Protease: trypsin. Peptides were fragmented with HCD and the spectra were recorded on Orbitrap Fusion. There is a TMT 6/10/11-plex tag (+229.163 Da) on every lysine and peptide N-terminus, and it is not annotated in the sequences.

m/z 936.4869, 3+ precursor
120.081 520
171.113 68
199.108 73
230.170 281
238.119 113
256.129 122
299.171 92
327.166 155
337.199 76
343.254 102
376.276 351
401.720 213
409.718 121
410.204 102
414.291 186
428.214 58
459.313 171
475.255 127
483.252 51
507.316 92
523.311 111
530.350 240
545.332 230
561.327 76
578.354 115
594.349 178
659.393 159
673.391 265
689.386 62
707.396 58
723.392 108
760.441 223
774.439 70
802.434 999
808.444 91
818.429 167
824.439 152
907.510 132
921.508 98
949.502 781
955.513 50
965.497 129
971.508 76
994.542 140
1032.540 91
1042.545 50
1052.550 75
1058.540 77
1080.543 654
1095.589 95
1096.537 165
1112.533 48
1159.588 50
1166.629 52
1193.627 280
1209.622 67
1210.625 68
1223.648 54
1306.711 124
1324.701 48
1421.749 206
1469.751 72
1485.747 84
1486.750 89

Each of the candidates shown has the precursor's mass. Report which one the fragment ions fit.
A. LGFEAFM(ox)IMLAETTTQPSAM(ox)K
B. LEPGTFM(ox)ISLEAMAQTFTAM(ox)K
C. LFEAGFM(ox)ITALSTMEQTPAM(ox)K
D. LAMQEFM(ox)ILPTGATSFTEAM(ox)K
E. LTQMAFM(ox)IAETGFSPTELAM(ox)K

D: LAMQEFM(ox)ILPTGATSFTEAM(ox)K. In terms of matched b and y ions, the counts are 6 for A, 4 for B, 5 for C, 17 for D and 6 for E.

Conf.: strong
Interpreted peaks: 120.081 imm(F); 171.113 internal-PT-CO; 199.108 internal-PT; 230.170 cleaved tag; 238.119 internal-PTG-H2O; 256.129 internal-PTG; 327.166 internal-PTGA; 343.254 b1; 376.276 y1; 414.291 b2; 428.214 internal-PTGAT; 459.313 y2-CH4SO; 523.311 y2; 530.350 y3-CH4SO; 545.332 b3; 594.349 y3; 659.393 y4-CH4SO; 673.391 b4; 723.392 y4; 760.441 y5-CH4SO; 774.439 a5; 802.434 b5; 824.439 y5; 907.510 y6-CH4SO; 921.508 a6; 949.502 b6; 971.508 y6; 994.542 y7-CH4SO; 1032.540 b7-CH4SO; 1058.540 y7; 1095.589 y8-CH4SO; 1096.537 b7; 1159.588 y8; 1166.629 y9-CH4SO; 1209.622 b8; 1210.625 b8 isotope; 1223.648 y10-CH4SO; 1324.701 y11-CH4SO; 1421.749 y12-CH4SO; 1485.747 y12; 1486.750 y12 isotope